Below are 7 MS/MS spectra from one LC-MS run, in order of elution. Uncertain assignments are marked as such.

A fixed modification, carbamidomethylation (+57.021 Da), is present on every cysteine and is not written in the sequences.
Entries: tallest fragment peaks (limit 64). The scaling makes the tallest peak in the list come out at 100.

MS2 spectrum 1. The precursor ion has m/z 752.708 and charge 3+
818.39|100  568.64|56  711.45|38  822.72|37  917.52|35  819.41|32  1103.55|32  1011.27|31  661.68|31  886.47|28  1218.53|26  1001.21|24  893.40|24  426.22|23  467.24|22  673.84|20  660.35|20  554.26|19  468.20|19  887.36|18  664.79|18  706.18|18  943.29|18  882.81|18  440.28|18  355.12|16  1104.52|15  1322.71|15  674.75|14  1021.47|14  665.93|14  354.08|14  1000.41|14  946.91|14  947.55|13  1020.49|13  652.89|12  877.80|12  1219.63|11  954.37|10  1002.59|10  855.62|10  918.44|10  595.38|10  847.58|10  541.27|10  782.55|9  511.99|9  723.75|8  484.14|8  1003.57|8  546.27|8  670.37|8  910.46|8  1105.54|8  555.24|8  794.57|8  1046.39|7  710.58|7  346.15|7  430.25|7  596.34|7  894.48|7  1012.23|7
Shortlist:
1. QQDIKPTVQN[Deamidated]GEVSANAEQKA | 95%
Marked peaks:
346.15 → y3
354.08 → b3-18
355.12 → b3-17
467.24 → b4-18
546.27 → y5
595.38 → b5-18
660.35 → y6
670.37 → b12^2
673.84 → y13^2
818.39 → y8
819.41 → y8 13C
822.72 → y16^2
886.47 → y17^2
910.46 → b8
917.52 → y9
918.44 → y9 13C
943.29 → y18^2
946.91 → b18-18^2
1000.41 → y19^2
1011.27 → b19-18^2
1046.39 → y10
1103.55 → y11
1104.52 → y11 13C
1218.53 → y12
1219.63 → y12 13C

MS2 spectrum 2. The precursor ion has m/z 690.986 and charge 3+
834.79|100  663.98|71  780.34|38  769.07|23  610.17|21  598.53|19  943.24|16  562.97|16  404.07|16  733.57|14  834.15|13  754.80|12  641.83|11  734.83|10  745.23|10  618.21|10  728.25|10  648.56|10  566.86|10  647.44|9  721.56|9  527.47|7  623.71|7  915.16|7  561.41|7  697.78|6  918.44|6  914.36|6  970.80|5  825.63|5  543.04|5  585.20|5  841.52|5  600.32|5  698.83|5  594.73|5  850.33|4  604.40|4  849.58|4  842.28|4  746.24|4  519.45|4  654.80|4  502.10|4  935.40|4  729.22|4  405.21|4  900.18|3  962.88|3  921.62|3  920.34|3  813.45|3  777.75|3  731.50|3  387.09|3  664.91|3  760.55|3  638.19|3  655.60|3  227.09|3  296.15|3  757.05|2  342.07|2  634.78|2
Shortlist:
1. WGCPEDPSGRYQAGHVAAL | 99%
Marked peaks:
404.07 → b3
405.21 → b3 13C
610.17 → y17^3
638.19 → y7
647.44 → b18^3
663.98 → y13^2
721.56 → y14^2
745.23 → b6
746.24 → b6 13C
834.79 → y16^2
914.36 → y17^2
943.24 → y18^2

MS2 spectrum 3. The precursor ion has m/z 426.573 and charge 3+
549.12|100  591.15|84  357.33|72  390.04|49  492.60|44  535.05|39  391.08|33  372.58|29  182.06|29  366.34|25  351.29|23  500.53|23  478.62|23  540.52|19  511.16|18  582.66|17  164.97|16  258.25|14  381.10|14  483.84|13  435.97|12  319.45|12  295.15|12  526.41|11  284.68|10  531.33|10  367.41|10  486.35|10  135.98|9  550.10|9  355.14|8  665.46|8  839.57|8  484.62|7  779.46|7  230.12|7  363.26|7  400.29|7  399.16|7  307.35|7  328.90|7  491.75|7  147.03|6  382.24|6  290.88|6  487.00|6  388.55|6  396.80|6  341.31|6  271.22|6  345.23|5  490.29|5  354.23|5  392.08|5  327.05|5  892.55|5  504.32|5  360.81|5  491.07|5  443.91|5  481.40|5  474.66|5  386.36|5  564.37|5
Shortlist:
1. PCKINTRLLY | 99%
Marked peaks:
135.98 → imm Y
182.06 → y1
230.12 → a2
258.25 → b2
295.15 → y2
307.35 → b5^2
357.33 → b6^2
366.34 → b9^3
386.36 → b3
390.04 → y6^2
435.97 → b7^2
492.60 → b8^2
511.16 → y8^2
549.12 → b9^2
564.37 → y4
591.15 → y9^2
665.46 → y5
779.46 → y6
892.55 → y7

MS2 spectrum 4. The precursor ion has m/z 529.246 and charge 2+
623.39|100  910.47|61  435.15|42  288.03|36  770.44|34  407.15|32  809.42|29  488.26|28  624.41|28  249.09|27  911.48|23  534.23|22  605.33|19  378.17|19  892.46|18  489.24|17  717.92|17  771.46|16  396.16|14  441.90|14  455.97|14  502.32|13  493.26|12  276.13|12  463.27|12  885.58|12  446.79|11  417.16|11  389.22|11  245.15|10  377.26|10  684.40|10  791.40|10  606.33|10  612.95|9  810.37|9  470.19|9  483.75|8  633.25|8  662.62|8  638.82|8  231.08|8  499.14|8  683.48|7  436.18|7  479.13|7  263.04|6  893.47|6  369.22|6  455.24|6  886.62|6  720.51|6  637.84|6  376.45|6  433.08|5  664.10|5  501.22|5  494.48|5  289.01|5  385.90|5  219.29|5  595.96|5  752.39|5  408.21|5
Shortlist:
1. N[Deamidated]GDFVKFTE | 98%
Marked peaks:
231.08 → y2-18
249.09 → y2
288.03 → b3
378.17 → y3-18
385.90 → y6^2
396.16 → y3
407.15 → a4
417.16 → b4-18
435.15 → b4
436.18 → b4 13C
534.23 → b5
605.33 → y5-18
623.39 → y5
624.41 → y5 13C
752.39 → y6-18
770.44 → y6
771.46 → y6 13C
791.40 → b7-18
809.42 → b7
810.37 → b7 13C
885.58 → y7
886.62 → y7 13C
892.46 → b8-18
910.47 → b8
911.48 → b8 13C

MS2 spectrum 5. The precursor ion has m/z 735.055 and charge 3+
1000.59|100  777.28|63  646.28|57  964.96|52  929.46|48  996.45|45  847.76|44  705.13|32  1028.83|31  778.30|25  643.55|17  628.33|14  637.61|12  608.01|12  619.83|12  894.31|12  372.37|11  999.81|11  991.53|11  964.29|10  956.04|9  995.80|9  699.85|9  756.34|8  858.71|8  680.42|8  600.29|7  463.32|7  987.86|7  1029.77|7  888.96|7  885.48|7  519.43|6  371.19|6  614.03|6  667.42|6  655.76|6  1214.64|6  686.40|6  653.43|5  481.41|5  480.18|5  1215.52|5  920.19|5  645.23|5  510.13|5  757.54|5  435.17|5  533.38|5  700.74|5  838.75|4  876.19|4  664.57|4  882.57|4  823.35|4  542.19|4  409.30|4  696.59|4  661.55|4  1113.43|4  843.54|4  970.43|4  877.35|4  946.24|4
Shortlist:
1. VLTIDEN[Deamidated]GKDKIVPGLYAAGE | 80%
Marked peaks:
409.30 → b4-18
510.13 → y5
542.19 → b5
608.01 → b11^2 or y12-18^2
619.83 → b17^3
643.55 → b18^3
653.43 → b6-18
680.42 → y7
705.13 → b13-18^2
777.28 → y8
778.30 → y8 13C
843.54 → b8
847.76 → b16^2
888.96 → y17^2
929.46 → b17^2
964.96 → b18^2
991.53 → b19-17^2 or b19-18^2
996.45 → y19^2
999.81 → b19^2
1028.83 → b20^2
1214.64 → b11
1215.52 → b11 13C

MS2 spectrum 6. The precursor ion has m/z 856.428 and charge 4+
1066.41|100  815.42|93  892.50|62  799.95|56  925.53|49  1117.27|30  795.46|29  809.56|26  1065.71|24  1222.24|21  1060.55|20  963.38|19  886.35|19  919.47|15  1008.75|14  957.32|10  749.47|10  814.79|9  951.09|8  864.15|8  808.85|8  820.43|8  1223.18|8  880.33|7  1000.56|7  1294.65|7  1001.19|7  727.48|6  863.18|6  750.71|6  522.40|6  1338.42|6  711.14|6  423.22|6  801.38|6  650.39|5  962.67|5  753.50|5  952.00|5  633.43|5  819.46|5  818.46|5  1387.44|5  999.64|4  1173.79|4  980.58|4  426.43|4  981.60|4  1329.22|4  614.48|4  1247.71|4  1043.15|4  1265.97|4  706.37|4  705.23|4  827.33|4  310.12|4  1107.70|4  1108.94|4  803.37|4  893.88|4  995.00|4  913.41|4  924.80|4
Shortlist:
1. NLPVILVSGSPNTN[Deamidated]DLSSGHLLHHTLGTHDFE | 55%
2. NLPVILVSGSPN[Deamidated]TNDLSSGHLLHHTLGTHDFE | 35%
Same sequence; the site is what is uncertain.
Marked peaks under the best match:
633.43 → b6-17
650.39 → b6
705.23 → y6
749.47 → b7
815.42 → y22^3
819.46 → b8-17
886.35 → y25-18^3
892.50 → y25^3
919.47 → y8
951.09 → y17^2
980.58 → b10
1008.75 → y18^2
1060.55 → b11-17
1066.41 → y19^2
1222.24 → y22^2
1387.44 → y26^2

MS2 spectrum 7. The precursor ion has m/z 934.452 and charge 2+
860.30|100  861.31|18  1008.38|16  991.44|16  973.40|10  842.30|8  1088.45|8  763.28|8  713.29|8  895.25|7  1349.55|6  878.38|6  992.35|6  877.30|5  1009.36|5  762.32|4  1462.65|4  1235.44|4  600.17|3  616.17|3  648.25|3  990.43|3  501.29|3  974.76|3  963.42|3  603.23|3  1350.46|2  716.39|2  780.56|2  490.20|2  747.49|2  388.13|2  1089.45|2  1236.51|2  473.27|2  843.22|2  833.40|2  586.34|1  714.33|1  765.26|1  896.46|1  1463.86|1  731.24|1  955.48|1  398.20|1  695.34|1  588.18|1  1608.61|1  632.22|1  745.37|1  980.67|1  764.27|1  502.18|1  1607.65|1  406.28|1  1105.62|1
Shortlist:
1. EYILNFDIPN[Deamidated]GKSDLE | 95%
Marked peaks:
388.13 → b3-18
501.29 → b4-18
502.18 → b4-18 13C
616.17 → b5-17
648.25 → y6
762.32 → b6-18
842.30 → y8-18
860.30 → y8
861.31 → y8 13C
877.30 → b7-18
878.38 → b7-17
895.25 → b7
973.40 → y9
990.43 → b8-18
991.44 → b8-17
992.35 → b8-17 13C
1008.38 → b8
1009.36 → b8 13C
1088.45 → y10
1089.45 → y10 13C
1235.44 → y11
1236.51 → y11 13C
1349.55 → y12
1350.46 → y12 13C
1462.65 → y13
1607.65 → b14
1608.61 → b14 13C

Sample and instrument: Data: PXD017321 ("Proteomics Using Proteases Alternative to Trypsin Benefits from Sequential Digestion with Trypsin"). Sample source (organism): Schizosaccharomyces pombe OY26. Cells lysed in RIPA with protease inhibitors, short in-gel run on 4-12% Bis-Tris gel, reduction/alkylation, in-gel digestion (AspN or GluC, 16 h), C18 StageTip desalting; nanoLC C18 110 min gradient, Orbitrap Elite, top-20 CID in ion trap. Sample details: strain: oy26; material: whole cell lysate; extract: in-gel digest with GluC. The proteins were cleaved with Glu-C. Fragmentation: CID; instrument: LTQ Orbitrap Elite. Fragments were measured at unit resolution, so match them within 0.5 m/z.